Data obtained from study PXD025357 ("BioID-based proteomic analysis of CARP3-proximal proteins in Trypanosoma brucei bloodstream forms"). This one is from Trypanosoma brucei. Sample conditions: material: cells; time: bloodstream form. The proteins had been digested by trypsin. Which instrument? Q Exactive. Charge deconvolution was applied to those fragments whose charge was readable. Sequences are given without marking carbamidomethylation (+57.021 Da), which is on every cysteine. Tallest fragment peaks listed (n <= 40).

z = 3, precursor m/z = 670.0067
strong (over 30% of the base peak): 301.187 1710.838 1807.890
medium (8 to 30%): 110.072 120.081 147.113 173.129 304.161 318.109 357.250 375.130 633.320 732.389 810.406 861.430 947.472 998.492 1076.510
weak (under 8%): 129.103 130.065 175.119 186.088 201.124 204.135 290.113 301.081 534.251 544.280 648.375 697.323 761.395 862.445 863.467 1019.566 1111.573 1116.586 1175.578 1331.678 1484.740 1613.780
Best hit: SLPPEEMILHEVVTEER (very strong, 99%)
Calculated mass: 2006.9983 Da; Precursor error: -0.0 ppm; Matched intensity: 52%; Bonds covered: 12 of 16; Taxon: Trypanosoma brucei; Observed mass: 2006.998 Da; Residues whose order the peaks leave open: S1-L2, E6-I8, T14-E15
Identified fragments: immonium H = 110.072, a_2 = 173.129, y_1 = 175.119, b_2 = 201.124, y_2 = 304.161, y_4 = 534.251, y_5 = 633.320, internal PPEEMI = 697.323, y_6 = 732.389, y_7 = 861.430, y_8 = 998.492, y_9 = 1111.573, y_12 = 1484.740, y_13 = 1613.780, y_14 = 1710.838, y_15 = 1807.890